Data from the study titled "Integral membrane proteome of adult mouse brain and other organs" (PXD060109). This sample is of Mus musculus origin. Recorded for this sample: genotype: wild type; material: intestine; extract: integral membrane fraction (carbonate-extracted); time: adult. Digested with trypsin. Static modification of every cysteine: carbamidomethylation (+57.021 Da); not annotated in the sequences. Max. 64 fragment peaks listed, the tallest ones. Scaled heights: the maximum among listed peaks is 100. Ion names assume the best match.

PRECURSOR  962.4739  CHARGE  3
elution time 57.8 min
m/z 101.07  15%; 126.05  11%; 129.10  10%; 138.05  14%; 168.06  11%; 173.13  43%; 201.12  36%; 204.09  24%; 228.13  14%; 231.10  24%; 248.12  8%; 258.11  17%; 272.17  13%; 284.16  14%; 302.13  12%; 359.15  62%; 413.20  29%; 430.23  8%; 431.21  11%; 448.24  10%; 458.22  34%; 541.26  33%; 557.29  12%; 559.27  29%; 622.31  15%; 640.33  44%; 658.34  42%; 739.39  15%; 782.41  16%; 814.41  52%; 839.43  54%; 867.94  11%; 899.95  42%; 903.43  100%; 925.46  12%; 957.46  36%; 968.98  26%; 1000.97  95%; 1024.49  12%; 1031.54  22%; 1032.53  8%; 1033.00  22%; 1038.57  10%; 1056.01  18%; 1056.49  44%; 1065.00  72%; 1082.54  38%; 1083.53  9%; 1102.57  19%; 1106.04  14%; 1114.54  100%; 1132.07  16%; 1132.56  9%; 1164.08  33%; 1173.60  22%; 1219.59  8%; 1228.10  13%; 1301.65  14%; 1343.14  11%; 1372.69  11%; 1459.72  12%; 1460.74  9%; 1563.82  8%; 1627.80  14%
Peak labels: 101.07 is imm Q, 173.13 is a2+, 201.12 is b2+, 228.13 is internal QV, 231.10 is internal TE, 258.11 is internal EQ, 272.17 is y2+, 284.16 is b3-H2O+, 359.15 is internal TEQ, 413.20 is b4-H2O+, 431.21 is b4+, 458.22 is internal VTEQ, 541.26 is b5-H2O+, 559.27 is b5+, 640.33 is b6-H2O+, 658.34 is b6+, 739.39 is b7-H2O+, 782.41 is y16-CH4SO++, 814.41 is y16++, 839.43 is y8-CH4SO+, 867.94 is y18-CH4SO++, 899.95 is y18++, 903.43 is y8+, 925.46 is y19-CH4SO++, 957.46 is y19++, 1000.97 is y20++, 1031.54 is y9+, 1033.00 is y21-CH4SO++, 1038.57 is y10-CH4SO+, 1056.01 is y21-H2O++, 1056.49 is y21-NH3++, 1065.00 is y21++, 1082.54 is b22-NH3++, 1102.57 is y10+, 1106.04 is y22-NH3++, 1114.54 is y22++, 1132.07 is y23-CH4SO++, 1164.08 is y23++, 1173.60 is y11+, 1219.59 is y24-NH3++, 1228.10 is y24++, 1301.65 is y12+, 1343.14 is y26++, 1372.69 is y13+, 1459.72 is y14+, 1563.82 is y16-CH4SO+, 1627.80 is y16+
Peptide matches:
- TVTEQVVQSDGNPASAQAAKPTAM[Oxidation]SQPR - very high, 99%
Formula: C118H197N37O45S
Calculated mass: 2884.3985 Da
Error: +0.5 ppm
Share of listed intensity explained: 87%
Protein: Transmembrane protein 236 (Tmem236, A2ARJ3)
Position in protein: 172-199
Species: Mus musculus
Order not fixed by the main ion series: T1-V2, T3-E4, G11-N12, P13-A14, P21-Q26, P27-R28